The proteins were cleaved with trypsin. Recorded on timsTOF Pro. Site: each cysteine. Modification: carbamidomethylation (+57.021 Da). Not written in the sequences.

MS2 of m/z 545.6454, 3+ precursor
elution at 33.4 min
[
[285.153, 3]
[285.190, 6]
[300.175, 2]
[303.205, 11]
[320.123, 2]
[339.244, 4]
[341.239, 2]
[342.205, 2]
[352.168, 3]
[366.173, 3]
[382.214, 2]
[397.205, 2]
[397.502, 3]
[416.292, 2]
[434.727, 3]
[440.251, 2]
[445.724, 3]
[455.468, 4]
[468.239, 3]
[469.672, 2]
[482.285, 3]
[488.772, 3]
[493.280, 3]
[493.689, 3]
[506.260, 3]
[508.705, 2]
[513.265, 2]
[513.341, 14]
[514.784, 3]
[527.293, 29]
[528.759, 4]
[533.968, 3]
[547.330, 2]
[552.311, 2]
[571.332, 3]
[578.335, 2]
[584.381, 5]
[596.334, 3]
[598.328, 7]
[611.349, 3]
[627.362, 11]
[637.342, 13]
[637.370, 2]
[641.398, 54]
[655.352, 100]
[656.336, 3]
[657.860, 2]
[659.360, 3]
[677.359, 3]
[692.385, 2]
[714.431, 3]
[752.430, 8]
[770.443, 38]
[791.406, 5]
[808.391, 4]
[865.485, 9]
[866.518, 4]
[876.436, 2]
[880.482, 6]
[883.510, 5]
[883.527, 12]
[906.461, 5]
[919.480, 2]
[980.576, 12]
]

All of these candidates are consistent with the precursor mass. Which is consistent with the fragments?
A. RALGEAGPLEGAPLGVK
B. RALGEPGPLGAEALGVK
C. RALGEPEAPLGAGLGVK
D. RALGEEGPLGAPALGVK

Selected: A, RALGEAGPLEGAPLGVK. The counts of b and y ions that match are 12 for A, 3 for B, 3 for C and 5 for D.

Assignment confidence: 99%
Peak labels: {"655.35": "b7", "641.40": "y7", "770.44": "y8", "527.29": "b5", "513.34": "y5", "637.34": "b7-H2O", "980.58": "y10", "883.53": "y9", "303.21": "y3", "627.36": "a7", "865.49": "b9", "752.43": "y8-H2O", "598.33": "b6", "285.19": "y3-H2O", "584.38": "y6", "482.29": "y10-NH3++", "488.77": "b10-H2O++", "397.21": "int. GPLE", "657.86": "b14-H2O++", "416.29": "y4"}